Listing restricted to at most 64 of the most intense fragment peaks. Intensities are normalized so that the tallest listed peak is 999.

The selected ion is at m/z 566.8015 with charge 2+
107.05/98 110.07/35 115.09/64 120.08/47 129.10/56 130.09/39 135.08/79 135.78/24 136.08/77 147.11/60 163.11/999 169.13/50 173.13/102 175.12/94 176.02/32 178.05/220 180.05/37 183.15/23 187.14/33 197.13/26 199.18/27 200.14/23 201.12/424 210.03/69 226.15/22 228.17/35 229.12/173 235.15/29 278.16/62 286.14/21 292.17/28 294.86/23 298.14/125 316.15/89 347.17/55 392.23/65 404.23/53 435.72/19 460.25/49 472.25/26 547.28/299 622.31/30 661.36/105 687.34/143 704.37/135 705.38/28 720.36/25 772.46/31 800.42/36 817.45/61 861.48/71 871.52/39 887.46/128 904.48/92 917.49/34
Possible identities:
1. DLSIR(cit)SLGDR	90%
Calculated monoisotopic mass: 1131.5884 Da
Explained intensity: 39%
Cleavages seen: 7 of 9
Protein match: Signal transducer and activator of transcription 6 (STAT6, P42226)
Precursor neutral mass: 1131.588 Da
Fragment matches: 175.12 y1, 201.12 a2, 229.12 b2, 298.14 b3-H2O, 316.15 b3, 347.17 y3, 460.25 y4, 547.28 y5, 687.34 y6-NH3, 704.37 y6, 800.42 y7-NH3, 817.45 y7, 887.46 y8-NH3, 904.48 y8

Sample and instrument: Proteins were subjected to digestion with trypsin. Fragmentation by HCD; spectra measured on Q Exactive.